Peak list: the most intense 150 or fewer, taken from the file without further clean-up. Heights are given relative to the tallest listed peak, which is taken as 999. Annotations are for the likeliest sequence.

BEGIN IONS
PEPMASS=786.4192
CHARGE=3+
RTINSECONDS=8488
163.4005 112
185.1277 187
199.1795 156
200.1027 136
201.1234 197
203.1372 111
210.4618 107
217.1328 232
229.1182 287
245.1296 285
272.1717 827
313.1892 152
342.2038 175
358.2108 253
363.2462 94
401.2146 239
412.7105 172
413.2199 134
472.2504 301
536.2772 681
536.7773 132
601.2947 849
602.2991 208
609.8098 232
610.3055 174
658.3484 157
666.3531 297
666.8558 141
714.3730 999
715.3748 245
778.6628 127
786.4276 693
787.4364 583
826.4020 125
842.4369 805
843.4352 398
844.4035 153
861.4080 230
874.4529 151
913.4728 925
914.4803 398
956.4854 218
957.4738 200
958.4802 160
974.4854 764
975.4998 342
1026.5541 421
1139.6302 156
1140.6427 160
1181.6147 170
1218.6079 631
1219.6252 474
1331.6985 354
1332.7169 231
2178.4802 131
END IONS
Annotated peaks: y2 +PR (272.1717); y3 +E (401.2146); y4 +A (472.2504); y5 +E (601.2947); y6 +I (714.3730); y7 +Q (842.4369); y8 +A (913.4728); y9 +L (1026.5541); y10 +L (1139.6302); b9 (861.4080); b10 +L (974.4854); b12 +PF (1218.6079); b13 +L (1331.6985); y7-H2O 2+ (412.7105); b10-H2O (956.4854); b10-NH3 (957.4738); int. LA (185.1277); int. AQ (200.1027); int. LS (201.1234); int. PF-CO (217.1328); int. PF (245.1296); int. LAQ (313.1892); int. FLP (358.2108); y5 13C (602.2991); y6 13C (715.3748); y7 13C (843.4352); y8 13C (914.4803); b10-NH3 13C (958.4802); y10 13C (1140.6427)
Best match: VGAGNLSDFLPFLLAQIEAEPR
Confidence in the match: very high
Formula: C108H169N27O32 | Precursor error: -2.9 ppm

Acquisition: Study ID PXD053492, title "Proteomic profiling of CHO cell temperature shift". Material from Cricetulus griseus was analysed. Sample conditions: strain: CHO-K1 (monoclonal antibody producing); material: cells; medium: SFM-II; treatment: 37 °C (no shift). Cleaved with trypsin. Run on Orbitrap Eclipse, fragmented with HCD.